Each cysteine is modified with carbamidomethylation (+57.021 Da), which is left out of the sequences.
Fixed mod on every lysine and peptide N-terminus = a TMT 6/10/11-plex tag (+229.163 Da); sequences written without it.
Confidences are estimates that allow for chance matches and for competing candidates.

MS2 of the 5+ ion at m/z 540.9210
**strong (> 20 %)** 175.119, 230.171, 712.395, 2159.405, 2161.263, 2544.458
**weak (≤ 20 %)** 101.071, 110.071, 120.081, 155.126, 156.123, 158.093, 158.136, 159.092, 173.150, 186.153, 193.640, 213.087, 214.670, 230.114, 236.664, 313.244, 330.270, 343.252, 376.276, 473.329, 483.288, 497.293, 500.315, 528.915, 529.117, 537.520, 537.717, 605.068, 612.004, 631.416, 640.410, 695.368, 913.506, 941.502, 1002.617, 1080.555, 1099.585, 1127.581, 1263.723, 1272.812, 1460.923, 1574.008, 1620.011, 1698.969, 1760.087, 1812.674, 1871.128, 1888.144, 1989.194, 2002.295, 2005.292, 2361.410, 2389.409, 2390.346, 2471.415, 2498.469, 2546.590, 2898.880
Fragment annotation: 175.119 = y1, 1002.617 = y6, 1460.923 = y8, 1574.008 = y9, 1760.087 = y10, 1888.144 = y11, 1989.194 = y12, 193.640 = b1++, 500.315 = b2, 712.395 = b4, 941.502 = b6, 1127.581 = b7, 1698.969 = b10, 2389.409 = b14, 158.093 = y1-NH3, 1871.128 = y11-NH3, 483.288 = b2-NH3, 695.368 = b4-NH3, 913.506 = a6, 1099.585 = a7, 2361.410 = a14, 537.520 = prec-NH3^5, 101.071 = imm. Q, 110.071 = imm. H, 159.092 = imm. W, 230.171 = cleaved tag, 537.717 = prec-NH3^5 13C
Hits: {"RNPDTQWITKPVHKHR": "secure, 99%"}
Chemical formula: C113[13C]12H201N34[15N]3O29
Calculated monoisotopic mass: 2699.5705 Da
Precursor mass error: -0.7 ppm
Bond coverage: 10 of 15
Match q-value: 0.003
Protein: Large ribosomal subunit protein eL15 (RPL15, P61313)
Residues: 144-159
Organism: Homo sapiens

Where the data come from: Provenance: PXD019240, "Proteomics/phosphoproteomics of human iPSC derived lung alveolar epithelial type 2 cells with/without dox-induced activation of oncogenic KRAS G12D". The sample analysed here came from Homo sapiens. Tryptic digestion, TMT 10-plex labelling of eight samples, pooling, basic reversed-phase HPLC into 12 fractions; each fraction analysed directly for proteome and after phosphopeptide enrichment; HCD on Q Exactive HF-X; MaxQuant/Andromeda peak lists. The sample: strain: iPSC line with NKX2-1 GFP and SFTPC tdTomato reporters; material: iPSC-derived alveolar epithelial type 2 cells; genotype: doxycycline-inducible KRAS G12D in AAVS1; extract: phosphopeptide enrichment; tmt mix: doxycycline vs vehicle. Digestion enzyme: trypsin. Acquired on Q Exactive HF-X. Processing: isotope clusters collapsed and converted to charge 1; other peaks left as measured.